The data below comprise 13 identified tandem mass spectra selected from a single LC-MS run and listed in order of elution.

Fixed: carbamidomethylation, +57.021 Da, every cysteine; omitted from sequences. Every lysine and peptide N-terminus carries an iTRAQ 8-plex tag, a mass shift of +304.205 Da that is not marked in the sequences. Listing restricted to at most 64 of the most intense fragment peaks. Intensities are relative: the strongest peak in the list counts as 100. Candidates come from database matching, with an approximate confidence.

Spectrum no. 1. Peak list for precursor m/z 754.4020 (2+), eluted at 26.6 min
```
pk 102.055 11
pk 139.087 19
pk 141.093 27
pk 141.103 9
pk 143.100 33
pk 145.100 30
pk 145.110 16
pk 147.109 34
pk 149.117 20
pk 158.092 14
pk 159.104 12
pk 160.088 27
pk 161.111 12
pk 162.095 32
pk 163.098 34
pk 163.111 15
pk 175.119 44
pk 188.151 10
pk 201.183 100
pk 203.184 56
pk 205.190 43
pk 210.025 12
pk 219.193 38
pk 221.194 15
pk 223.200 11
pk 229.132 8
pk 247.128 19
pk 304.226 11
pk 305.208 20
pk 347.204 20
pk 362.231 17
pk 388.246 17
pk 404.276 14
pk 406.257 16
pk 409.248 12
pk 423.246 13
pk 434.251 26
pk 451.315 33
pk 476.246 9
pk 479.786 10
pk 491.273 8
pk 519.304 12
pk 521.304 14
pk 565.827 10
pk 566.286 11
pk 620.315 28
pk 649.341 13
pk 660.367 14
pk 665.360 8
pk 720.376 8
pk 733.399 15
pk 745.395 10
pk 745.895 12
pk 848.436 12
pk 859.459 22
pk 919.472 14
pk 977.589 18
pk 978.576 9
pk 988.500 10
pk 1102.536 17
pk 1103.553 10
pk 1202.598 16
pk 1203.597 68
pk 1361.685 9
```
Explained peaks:
| m/z | ion |
|---|---|
| 175.119 | y1 +R |
| 347.204 | y3 +TA |
| 476.246 | y4 +E |
| 660.367 | y6 +AI |
| 859.459 | y8 +AQ |
| 988.500 | y9 +E |
| 1102.536 | y10 +N |
| 406.257 | b1 +T |
| 649.341 | b3 +NE |
| 720.376 | b4 +A |
| 848.436 | b5 +Q |
| 919.472 | b6 +A |
| 158.092 | y1-NH3 |
| 229.132 | y2-NH3 |
| 745.395 | parent-H2O(2+) |
| 745.895 | parent-NH3(2+) |
| 102.055 | imm(E) |
| 305.208 | intact tag |
Interpretation: TNEAQAIETAR
Match probability: 0.99
Share of listed intensity explained: 21%

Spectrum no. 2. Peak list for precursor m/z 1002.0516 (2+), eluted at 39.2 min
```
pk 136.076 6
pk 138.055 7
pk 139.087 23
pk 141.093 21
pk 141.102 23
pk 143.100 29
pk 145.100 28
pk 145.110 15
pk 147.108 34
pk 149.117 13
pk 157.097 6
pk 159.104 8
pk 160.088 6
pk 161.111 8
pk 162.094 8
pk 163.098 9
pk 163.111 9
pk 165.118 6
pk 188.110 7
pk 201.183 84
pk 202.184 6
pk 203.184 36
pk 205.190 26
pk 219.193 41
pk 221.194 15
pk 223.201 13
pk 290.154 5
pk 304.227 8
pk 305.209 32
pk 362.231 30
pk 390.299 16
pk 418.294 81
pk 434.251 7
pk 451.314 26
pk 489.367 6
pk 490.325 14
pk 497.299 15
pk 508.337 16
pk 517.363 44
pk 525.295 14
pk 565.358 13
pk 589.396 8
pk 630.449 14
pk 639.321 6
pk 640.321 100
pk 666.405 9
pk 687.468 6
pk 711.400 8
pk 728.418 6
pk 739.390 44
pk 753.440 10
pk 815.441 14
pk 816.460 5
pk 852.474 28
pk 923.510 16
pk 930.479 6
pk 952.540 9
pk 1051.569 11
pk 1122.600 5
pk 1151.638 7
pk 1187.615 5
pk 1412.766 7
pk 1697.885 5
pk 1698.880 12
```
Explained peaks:
| m/z | ion |
|---|---|
| 451.314 | y1 +K |
| 508.337 | y2 +G |
| 666.405 | y4 +GT |
| 753.440 | y5 +S |
| 952.540 | y7 +AQ |
| 362.231 | b1 +G |
| 525.295 | b2 +Y |
| 640.321 | b3 +D |
| 739.390 | b4 +V |
| 852.474 | b5 +I |
| 923.510 | b6 +A |
| 1051.569 | b7 +Q |
| 1122.600 | b8 +A |
| 490.325 | y2-H2O |
| 497.299 | a2 |
| 711.400 | a4 |
| 136.076 | imm(Y) |
| 305.209 | intact tag |
Interpretation: GYDVIAQAQSGTGK
Match probability: 0.98
Share of listed intensity explained: 34%

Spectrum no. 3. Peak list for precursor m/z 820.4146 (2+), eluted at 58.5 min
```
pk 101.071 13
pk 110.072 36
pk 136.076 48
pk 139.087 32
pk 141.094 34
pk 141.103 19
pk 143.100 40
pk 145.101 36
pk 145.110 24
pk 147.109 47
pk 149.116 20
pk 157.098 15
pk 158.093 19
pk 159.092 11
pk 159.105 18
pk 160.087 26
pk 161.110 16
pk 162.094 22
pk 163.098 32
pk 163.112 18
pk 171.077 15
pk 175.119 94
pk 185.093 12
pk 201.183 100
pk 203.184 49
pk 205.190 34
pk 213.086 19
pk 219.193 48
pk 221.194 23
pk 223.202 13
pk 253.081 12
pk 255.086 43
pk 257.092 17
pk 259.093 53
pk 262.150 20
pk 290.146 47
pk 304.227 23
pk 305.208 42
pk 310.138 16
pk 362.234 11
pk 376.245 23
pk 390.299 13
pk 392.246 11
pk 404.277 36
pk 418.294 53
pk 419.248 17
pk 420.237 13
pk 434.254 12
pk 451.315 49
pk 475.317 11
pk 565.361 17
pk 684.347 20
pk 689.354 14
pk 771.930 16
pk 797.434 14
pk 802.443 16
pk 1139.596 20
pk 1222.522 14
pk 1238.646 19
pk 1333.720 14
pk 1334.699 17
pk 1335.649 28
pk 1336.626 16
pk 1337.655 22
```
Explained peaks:
| m/z | ion |
|---|---|
| 175.119 | y1 +R |
| 290.146 | y2 +D |
| 1222.522 | y10 |
| 418.294 | b1 +L |
| 565.361 | b2 +F |
| 158.093 | y1-NH3 |
| 797.434 | b4-H2O |
| 390.299 | a1 |
| 136.076 | imm(Y) |
| 305.208 | intact tag |
Interpretation: LFYSTFATDDR
Match probability: 0.90
Share of listed intensity explained: 21%
From protein: Enoyl-CoA hydratase, mitochondrial (ECHS1, P30084)

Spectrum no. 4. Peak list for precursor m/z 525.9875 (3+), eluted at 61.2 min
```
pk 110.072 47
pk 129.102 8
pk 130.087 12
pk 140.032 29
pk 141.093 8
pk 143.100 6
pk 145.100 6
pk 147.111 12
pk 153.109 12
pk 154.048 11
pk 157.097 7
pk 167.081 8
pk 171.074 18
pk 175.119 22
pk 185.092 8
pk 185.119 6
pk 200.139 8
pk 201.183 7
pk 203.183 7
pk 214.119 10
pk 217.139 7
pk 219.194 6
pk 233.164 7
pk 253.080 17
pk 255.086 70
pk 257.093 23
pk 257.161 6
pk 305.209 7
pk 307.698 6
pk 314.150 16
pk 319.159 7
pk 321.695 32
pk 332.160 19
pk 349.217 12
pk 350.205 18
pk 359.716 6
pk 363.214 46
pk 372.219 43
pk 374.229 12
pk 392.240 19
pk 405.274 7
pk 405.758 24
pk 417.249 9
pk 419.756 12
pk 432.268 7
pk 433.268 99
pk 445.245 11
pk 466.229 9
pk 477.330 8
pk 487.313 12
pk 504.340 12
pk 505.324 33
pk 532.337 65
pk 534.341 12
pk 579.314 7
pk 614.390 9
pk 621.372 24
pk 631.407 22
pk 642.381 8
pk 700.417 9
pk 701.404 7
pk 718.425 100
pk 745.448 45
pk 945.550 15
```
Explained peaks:
| m/z | ion |
|---|---|
| 175.119 | y1 +R |
| 534.341 | y4 +FIV |
| 621.372 | y5 +S |
| 718.425 | y6 +P |
| 359.716 | y6(2+) |
| 945.550 | y8 +NI |
| 433.268 | b1 +Q |
| 532.337 | b2 +V |
| 631.407 | b3 +V |
| 745.448 | b4 +N |
| 257.161 | y2-NH3 |
| 700.417 | y6-H2O |
| 701.404 | y6-NH3 |
| 405.274 | a1 |
| 504.340 | a2 |
| 314.150 | internal PSF-H2O |
| 332.160 | internal PSF |
| 445.245 | internal IPSF |
Interpretation: QVVNIPSFIVR
Match probability: 0.99
Share of listed intensity explained: 42%
From protein: Small ribosomal subunit protein uS4 (RPS9, P46781)

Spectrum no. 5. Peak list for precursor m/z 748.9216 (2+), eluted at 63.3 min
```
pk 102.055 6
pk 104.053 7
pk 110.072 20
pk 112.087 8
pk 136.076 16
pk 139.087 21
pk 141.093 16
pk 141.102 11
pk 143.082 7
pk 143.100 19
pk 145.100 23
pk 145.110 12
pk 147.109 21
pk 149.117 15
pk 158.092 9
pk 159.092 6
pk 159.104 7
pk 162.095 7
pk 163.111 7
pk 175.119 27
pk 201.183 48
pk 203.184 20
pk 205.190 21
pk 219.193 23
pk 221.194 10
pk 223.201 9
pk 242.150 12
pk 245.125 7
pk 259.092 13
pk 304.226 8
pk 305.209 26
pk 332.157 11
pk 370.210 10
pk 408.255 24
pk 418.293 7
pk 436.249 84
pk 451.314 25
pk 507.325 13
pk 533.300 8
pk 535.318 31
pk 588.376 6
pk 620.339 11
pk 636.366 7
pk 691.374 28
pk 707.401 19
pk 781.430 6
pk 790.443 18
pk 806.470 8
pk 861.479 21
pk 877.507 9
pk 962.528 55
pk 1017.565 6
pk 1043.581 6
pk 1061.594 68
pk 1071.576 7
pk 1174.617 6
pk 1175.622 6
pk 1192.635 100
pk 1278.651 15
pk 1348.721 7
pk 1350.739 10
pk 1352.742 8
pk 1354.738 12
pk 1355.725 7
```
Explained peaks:
| m/z | ion |
|---|---|
| 175.119 | y1 +R |
| 533.300 | y5 |
| 620.339 | y6 +S |
| 691.374 | y7 +A |
| 790.443 | y8 +V |
| 861.479 | y9 +A |
| 962.528 | y10 +T |
| 1061.594 | y11 +V |
| 436.249 | b1 +M |
| 535.318 | b2 +V |
| 636.366 | b3 +T |
| 707.401 | b4 +A |
| 806.470 | b5 +V |
| 877.507 | b6 +A |
| 158.092 | y1-NH3 |
| 245.125 | y2-NH3 |
| 332.157 | y3-NH3 |
| 1043.581 | y11-H2O |
| 1017.565 | b8-H2O |
| 408.255 | a1 |
| 507.325 | a2 |
| 242.150 | internal AVA |
| 104.053 | imm(M) |
| 112.087 | imm(R-NH3) |
| 305.209 | intact tag |
Interpretation: MVTAVASALSSR
Match probability: 0.99
Share of listed intensity explained: 47%
From protein: Hemoglobin subunit gamma-1 (HBG1, P69891)

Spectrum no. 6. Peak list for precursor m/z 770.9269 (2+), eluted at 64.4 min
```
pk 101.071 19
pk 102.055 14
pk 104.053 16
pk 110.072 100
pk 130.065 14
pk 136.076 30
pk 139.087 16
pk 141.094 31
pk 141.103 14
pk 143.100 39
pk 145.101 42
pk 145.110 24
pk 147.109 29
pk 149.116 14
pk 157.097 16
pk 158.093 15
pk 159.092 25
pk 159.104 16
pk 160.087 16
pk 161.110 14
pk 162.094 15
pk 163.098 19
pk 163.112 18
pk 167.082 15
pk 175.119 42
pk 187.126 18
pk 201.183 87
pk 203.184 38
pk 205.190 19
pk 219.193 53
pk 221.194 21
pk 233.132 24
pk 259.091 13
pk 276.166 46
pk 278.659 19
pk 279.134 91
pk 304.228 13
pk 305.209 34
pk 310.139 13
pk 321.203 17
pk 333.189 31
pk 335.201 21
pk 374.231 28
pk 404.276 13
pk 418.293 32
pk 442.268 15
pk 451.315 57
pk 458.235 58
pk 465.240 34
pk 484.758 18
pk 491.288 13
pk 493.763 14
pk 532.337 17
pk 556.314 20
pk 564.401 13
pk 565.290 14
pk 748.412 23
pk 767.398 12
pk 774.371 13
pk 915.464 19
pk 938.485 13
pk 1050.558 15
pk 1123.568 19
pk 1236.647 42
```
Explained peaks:
| m/z | ion |
|---|---|
| 175.119 | y1 +R |
| 938.485 | y8 |
| 1123.568 | y10 +NA |
| 418.293 | b1 +L |
| 532.337 | b2 +N |
| 158.093 | y1-NH3 |
Interpretation: LNAFGNAFLNR
Match probability: 0.90
Share of listed intensity explained: 8%

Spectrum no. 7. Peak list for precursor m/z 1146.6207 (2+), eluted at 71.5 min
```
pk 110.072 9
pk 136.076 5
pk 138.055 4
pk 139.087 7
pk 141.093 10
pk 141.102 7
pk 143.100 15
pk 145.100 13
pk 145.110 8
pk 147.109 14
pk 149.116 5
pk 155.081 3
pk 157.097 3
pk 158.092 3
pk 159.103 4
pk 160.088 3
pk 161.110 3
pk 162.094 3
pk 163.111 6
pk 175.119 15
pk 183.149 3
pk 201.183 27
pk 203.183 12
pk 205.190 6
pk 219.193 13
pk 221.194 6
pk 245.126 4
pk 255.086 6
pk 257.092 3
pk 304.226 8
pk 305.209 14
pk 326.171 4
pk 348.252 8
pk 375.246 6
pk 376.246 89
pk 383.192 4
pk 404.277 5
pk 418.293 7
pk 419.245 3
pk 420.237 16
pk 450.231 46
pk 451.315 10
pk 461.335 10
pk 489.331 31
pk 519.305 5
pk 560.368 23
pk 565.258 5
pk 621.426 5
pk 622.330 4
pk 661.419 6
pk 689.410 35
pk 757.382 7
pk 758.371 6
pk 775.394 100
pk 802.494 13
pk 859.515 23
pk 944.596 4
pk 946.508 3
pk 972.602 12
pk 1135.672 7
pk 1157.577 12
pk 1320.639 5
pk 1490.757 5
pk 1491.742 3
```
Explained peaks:
| m/z | ion |
|---|---|
| 175.119 | y1 +R |
| 450.231 | y4 +STS |
| 565.258 | y5 +D |
| 775.394 | y7 +PL |
| 1157.577 | y11 |
| 1320.639 | y12 +Y |
| 1490.757 | y14 +GI |
| 376.246 | b1 +A |
| 489.331 | b2 +I |
| 560.368 | b3 +A |
| 689.410 | b4 +E |
| 802.494 | b5 +L |
| 859.515 | b6 +G |
| 972.602 | b7 +I |
| 1135.672 | b8 +Y |
| 158.092 | y1-NH3 |
| 245.126 | y2-NH3 |
| 757.382 | y7-H2O |
| 758.371 | y7-NH3 |
| 348.252 | a1 |
| 461.335 | a2 |
| 661.419 | a4 |
| 326.171 | internal DPL |
| 383.192 | internal PAVD |
| 136.076 | imm(Y) |
Interpretation: AIAELGIYPAVDPLDSTSR
Match probability: 0.99
Share of listed intensity explained: 62%
From protein: ATP synthase F(1) complex subunit beta, mitochondrial (ATP5F1B, P06576)

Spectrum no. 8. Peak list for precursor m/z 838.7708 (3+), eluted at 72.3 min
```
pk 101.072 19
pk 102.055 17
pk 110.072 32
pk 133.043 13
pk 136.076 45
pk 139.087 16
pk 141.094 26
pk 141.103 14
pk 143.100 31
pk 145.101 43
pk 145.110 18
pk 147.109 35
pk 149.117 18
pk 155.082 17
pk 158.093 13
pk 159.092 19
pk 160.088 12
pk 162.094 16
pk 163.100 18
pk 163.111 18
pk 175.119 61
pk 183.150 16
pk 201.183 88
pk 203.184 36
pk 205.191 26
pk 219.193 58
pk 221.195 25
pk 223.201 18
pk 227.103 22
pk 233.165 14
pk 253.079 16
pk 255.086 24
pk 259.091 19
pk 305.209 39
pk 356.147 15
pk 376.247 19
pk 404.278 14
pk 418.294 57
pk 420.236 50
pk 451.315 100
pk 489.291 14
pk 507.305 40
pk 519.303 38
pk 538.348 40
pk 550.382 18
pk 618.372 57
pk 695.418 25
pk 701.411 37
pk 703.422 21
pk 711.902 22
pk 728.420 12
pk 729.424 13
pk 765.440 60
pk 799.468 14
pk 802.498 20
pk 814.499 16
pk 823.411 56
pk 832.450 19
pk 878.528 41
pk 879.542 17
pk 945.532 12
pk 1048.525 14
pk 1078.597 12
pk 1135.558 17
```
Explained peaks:
| m/z | ion |
|---|---|
| 451.315 | y1 +K |
| 538.348 | y2 +S |
| 814.499 | y4 +LY |
| 507.305 | b2 +TT |
| 701.411 | b4 +PP |
| 832.450 | b5 +M |
| 945.532 | b6 +L |
| 489.291 | b2-H2O |
| 136.076 | imm(Y) |
| 305.209 | intact tag |
Interpretation: TTPPMLDSDGSFFLYSK
Match probability: 0.90
Share of listed intensity explained: 20%

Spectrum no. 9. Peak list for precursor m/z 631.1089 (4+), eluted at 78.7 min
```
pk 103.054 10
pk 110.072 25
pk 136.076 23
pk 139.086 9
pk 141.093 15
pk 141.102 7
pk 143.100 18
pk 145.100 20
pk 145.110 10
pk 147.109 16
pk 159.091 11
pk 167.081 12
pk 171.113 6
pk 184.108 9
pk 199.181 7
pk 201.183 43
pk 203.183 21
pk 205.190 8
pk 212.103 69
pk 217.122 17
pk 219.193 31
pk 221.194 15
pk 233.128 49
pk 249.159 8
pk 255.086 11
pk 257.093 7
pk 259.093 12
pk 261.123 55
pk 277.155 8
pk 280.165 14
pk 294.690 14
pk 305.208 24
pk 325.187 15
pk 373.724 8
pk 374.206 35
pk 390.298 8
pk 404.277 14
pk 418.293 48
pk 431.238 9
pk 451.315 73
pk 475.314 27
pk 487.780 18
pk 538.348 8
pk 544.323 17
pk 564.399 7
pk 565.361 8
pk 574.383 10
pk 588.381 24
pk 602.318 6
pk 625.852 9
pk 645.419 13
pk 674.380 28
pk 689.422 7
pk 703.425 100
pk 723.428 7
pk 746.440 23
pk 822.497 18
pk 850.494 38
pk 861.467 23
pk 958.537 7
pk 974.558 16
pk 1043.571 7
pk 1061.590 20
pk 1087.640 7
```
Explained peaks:
| m/z | ion |
|---|---|
| 451.315 | y1 +K |
| 588.381 | y2 +H |
| 294.690 | y2(2+) |
| 689.422 | y3 +T |
| 746.440 | y4 +G |
| 373.724 | y4(2+) |
| 861.467 | y5 +D |
| 431.238 | y5(2+) |
| 974.558 | y6 +I |
| 487.780 | y6(2+) |
| 1087.640 | y7 +L |
| 544.323 | y7(2+) |
| 625.852 | y8(2+) +Y |
| 674.380 | y9(2+) +P |
| 418.293 | b1 +L |
| 475.314 | b2 +G |
| 703.425 | b4 +LD |
| 850.494 | b5 +F |
| 1061.590 | b7 +PN |
| 1043.571 | b7-H2O |
| 390.298 | a1 |
| 822.497 | a5 |
| 171.113 | internal GL |
| 184.108 | internal PN-CO |
| 212.103 | internal PN |
| 233.128 | internal PY-CO |
| 249.159 | internal YL-CO |
| 261.123 | internal PY |
| 277.155 | internal YL |
| 325.187 | internal PNL |
| 374.206 | internal LPY |
| 602.318 | internal PYLID |
| 110.072 | imm(H) |
| 136.076 | imm(Y) |
Interpretation: LGLDFPNLPYLIDGTHK
Match probability: 0.99
Share of listed intensity explained: 67%
From protein: Glutathione S-transferase Mu 2 (GSTM2, P28161)

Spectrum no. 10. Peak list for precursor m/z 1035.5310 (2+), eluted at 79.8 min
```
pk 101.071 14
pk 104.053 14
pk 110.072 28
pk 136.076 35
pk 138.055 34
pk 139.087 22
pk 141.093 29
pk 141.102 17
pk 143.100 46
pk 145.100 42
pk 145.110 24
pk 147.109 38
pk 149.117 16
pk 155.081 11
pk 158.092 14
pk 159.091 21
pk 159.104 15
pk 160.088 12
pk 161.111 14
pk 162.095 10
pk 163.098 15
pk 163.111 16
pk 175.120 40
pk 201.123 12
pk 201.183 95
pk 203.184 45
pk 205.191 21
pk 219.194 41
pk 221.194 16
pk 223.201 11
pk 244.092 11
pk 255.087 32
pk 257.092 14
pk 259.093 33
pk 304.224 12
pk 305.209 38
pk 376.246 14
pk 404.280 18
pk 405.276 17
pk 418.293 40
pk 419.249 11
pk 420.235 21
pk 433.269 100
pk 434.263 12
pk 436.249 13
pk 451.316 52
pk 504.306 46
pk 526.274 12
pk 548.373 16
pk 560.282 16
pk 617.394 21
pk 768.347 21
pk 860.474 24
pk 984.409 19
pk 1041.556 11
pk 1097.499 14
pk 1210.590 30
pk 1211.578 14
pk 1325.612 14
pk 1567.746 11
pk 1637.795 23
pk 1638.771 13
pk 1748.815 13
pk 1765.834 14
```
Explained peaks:
| m/z | ion |
|---|---|
| 175.120 | y1 +R |
| 768.347 | y7 |
| 984.409 | y9 +SE |
| 1097.499 | y10 +L |
| 1210.590 | y11 +L |
| 1325.612 | y12 +D |
| 1637.795 | y15 +ALQ |
| 433.269 | b1 +Q |
| 504.306 | b2 +A |
| 617.394 | b3 +L |
| 860.474 | b5 +QD |
| 158.092 | y1-NH3 |
| 405.276 | a1 |
| 101.071 | imm(Q) |
| 104.053 | imm(M) |
| 136.076 | imm(Y) |
Interpretation: QALQDLLSEYMGNAGR
Match probability: 0.99
Share of listed intensity explained: 29%
From protein: Catenin alpha-1 (CTNNA1, P35221)

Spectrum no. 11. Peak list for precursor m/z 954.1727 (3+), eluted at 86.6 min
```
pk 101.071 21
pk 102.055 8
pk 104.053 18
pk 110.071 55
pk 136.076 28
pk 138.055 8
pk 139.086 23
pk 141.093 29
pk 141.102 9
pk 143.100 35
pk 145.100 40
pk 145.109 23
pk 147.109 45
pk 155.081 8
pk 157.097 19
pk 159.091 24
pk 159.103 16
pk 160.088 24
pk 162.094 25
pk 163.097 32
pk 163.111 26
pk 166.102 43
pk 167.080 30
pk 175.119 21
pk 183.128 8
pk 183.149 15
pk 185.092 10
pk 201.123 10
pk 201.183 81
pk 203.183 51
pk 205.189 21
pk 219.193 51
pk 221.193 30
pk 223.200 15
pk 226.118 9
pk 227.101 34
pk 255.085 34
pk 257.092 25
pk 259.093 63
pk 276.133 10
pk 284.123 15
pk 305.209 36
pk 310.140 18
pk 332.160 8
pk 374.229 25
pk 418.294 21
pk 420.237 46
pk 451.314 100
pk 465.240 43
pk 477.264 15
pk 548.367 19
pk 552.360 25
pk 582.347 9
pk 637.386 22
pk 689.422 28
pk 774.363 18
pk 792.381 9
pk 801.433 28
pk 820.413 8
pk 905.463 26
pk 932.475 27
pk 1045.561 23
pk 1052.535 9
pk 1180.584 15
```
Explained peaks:
| m/z | ion |
|---|---|
| 451.314 | y1 +K |
| 552.360 | y2 +T |
| 689.422 | y3 +H |
| 420.237 | b1 +D |
| 477.264 | b2 +G |
| 801.433 | b5 +PLN |
| 932.475 | b6 +M |
| 1045.561 | b7 +I |
| 104.053 | imm(M) |
| 110.071 | imm(H) |
| 305.209 | intact tag |
Interpretation: DGPLNMILDDGGDLTNLIHTK
Match probability: 0.90
Share of listed intensity explained: 24%
From protein: Adenosylhomocysteinase (AHCY, P23526)

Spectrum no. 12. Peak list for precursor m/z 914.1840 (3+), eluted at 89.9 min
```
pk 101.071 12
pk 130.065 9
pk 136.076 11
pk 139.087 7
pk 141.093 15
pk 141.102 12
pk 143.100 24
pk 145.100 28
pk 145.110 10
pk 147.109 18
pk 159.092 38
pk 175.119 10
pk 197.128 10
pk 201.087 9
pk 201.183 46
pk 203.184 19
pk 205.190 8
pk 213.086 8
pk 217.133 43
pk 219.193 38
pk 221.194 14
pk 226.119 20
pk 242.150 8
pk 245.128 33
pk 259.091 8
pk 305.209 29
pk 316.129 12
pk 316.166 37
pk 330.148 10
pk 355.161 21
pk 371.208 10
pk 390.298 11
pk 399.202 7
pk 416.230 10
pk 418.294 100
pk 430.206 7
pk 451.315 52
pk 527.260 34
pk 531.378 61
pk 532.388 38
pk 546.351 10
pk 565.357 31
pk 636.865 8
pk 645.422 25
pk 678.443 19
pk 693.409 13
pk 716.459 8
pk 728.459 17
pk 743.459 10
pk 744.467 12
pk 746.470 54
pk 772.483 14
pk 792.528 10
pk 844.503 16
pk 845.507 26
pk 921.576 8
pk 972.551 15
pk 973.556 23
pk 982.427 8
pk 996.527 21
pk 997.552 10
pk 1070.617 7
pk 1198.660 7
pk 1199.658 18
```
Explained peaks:
| m/z | ion |
|---|---|
| 451.315 | y1 +K |
| 996.527 | y6 |
| 418.294 | b1 +I |
| 546.351 | b2 +Q |
| 645.422 | b3 +V |
| 746.470 | b4 +T |
| 728.459 | b4-H2O |
| 390.298 | a1 |
| 316.166 | internal PFA |
| 399.202 | internal PPGF |
| 430.206 | internal PGFQ |
| 527.260 | internal PPGFQ |
| 101.071 | imm(Q) |
| 305.209 | intact tag |
Interpretation: IQVTPPGFQLVFLPFADDK
Match probability: 0.90
Share of listed intensity explained: 32%
From protein: X-ray repair cross-complementing protein 6 (XRCC6, P12956)

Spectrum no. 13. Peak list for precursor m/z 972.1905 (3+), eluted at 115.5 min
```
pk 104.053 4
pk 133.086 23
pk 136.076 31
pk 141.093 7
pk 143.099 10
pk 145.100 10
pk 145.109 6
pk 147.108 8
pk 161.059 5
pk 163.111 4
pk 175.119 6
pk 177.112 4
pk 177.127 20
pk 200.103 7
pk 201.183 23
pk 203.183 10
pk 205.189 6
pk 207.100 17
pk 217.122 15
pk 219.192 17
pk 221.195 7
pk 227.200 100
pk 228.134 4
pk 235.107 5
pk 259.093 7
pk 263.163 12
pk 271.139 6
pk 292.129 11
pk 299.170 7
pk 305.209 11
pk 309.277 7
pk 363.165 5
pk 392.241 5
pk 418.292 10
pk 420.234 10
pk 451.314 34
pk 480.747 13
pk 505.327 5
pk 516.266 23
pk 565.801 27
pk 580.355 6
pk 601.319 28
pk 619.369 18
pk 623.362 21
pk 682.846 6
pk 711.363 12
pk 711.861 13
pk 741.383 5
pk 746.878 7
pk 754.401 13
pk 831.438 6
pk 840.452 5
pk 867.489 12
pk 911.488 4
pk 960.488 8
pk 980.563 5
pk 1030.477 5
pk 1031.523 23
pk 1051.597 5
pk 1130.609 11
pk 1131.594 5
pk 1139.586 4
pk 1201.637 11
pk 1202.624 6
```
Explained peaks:
| m/z | ion |
|---|---|
| 451.314 | y1 +K |
| 623.362 | y3 +GD |
| 392.241 | b1 +S |
| 505.327 | b2 +I |
| 619.369 | b3 +N |
| 831.438 | b5 +PD |
| 960.488 | b6 +E |
| 1031.523 | b7 +A |
| 1130.609 | b8 +V |
| 1201.637 | b9 +A |
| 1139.586 | y20-H2O(2+) |
| 200.103 | internal GAA |
| 271.139 | internal QAA |
| 292.129 | internal AYG |
| 299.170 | internal AVQ |
| 363.165 | internal AYGA |
| 104.053 | imm(M) |
| 136.076 | imm(Y) |
| 305.209 | intact tag |
Interpretation: SINPDEAVAYGAAVQAAVLM[+15.9949]GDK
Match probability: 0.90
Share of listed intensity explained: 29%
From protein: Heat shock 70 kDa protein 6 (HSPA6, P17066)

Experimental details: Biological source: Homo sapiens. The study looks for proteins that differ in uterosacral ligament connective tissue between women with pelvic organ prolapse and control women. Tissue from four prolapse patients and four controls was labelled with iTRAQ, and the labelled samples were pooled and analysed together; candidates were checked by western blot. Experimental condition: material: uterosacral ligament connective tissue. Proteins were subjected to digestion with trypsin. Spectrometer: Q Exactive.